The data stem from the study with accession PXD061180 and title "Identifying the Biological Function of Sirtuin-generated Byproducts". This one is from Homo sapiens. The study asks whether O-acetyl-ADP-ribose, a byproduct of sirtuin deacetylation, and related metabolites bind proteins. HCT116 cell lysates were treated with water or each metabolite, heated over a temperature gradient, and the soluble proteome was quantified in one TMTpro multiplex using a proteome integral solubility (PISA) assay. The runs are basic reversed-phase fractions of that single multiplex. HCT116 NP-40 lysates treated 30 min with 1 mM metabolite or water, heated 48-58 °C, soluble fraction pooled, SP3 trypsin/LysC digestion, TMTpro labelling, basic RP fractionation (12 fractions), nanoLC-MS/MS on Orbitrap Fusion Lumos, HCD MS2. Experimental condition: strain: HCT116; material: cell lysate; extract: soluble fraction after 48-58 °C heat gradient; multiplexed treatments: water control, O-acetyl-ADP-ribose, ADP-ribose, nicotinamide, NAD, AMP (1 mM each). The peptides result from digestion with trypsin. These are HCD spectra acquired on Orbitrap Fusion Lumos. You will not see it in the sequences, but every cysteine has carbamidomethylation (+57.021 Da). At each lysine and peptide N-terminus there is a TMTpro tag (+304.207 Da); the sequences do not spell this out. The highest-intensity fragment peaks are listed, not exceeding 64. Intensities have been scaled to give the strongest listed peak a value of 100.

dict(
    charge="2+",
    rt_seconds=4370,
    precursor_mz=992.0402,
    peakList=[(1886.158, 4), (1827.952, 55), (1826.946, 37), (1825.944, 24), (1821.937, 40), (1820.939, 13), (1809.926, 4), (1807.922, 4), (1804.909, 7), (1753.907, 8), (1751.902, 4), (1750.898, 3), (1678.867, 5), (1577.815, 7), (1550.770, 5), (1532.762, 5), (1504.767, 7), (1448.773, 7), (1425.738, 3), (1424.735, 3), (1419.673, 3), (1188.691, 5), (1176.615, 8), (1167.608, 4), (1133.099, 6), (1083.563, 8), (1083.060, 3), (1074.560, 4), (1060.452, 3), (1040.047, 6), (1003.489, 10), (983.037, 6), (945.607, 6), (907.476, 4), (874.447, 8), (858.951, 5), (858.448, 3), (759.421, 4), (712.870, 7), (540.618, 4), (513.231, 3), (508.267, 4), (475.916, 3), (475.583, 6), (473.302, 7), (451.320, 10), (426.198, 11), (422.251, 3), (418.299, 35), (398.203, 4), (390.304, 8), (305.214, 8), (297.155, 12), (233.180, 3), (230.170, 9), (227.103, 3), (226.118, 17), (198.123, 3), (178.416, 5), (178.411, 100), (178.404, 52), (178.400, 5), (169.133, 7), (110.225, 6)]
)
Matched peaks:
mz,ion
305.214,whole tag
451.320,y1
983.037,p-H2O 2+
1060.452,b6
1188.691,y7
1419.673,b9
1448.773,y9
1504.767,a10
1532.762,b10
1577.815,y10
Plausible peptides: {"TEMENEFVLIK and a sodium ion in place of a proton (+21.982 Da), position not fixed by the fragments": "low"}